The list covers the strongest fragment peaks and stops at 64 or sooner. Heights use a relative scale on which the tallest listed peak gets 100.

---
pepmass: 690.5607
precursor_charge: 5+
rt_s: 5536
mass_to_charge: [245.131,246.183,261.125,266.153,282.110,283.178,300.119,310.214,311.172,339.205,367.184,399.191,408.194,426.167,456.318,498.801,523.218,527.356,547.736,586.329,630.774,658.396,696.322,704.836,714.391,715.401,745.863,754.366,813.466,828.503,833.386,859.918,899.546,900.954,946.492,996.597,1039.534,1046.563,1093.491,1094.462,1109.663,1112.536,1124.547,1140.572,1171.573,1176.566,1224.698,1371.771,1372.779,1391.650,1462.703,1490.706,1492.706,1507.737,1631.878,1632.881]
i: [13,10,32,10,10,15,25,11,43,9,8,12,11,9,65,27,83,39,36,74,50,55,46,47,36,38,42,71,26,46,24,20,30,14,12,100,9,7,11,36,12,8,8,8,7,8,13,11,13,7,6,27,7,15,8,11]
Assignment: QGPPHINHDDPSLVPNVPYFDLPAGLMAPLVK 90%
Modifications: none | Chemical formula: C159H242N40O44S | Calculated mass: 3447.7649 Da | Precursor error: +0.6 ppm | From protein: Calcium homeostasis endoplasmic reticulum protein (Cherp, Q8CGZ0) | Protein's organism: Mus musculus | Precursor neutral mass: 3447.767 Da | Order not shown by the fragments: Q1-L13, P15-N16, P18-Y19, G25-L26, P29-L30, V31-K32
Explained peaks: 245.13 LM internal | 246.18 y2 | 261.13 PY internal | 282.11 DPS-H2O internal | 300.12 DPS internal | 310.21 LVP internal | 311.17 VPN internal | 339.21 LPAG internal | 408.19 PYF internal | 426.17 YFD internal | 456.32 y4 | 498.80 y10++ | 523.22 PYFD internal | 527.36 y5 | 547.74 b10-NH3++ | 658.40 y6 | 696.32 b13-NH3++ | 704.84 b13++ | 745.86 b14-NH3++ | 754.37 b14++ | 828.50 y8 | 859.92 b16++ | 899.55 y9 | 996.60 y10 | 1093.49 b10-H2O | 1094.46 b10-NH3 | 1109.66 y11 | 1224.70 y12 | 1371.77 y13 | 1372.78 y13 isotope | 1391.65 b13-NH3 | 1490.71 b14-NH3 | 1507.74 b14 | 1631.88 y15 | 1632.88 y15 isotope

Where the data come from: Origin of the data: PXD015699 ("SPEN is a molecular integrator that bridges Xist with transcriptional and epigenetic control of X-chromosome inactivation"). The analysed material came from Mus musculus. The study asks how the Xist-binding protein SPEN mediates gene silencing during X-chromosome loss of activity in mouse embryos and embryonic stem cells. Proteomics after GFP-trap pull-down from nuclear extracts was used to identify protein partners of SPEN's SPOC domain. The sample: material: nuclear extract; extract: GFP-trap immunoprecipitate. Proteolysis was carried out with trypsin. The fragmentation method was HCD, and the measurements were made on Q Exactive HF-X.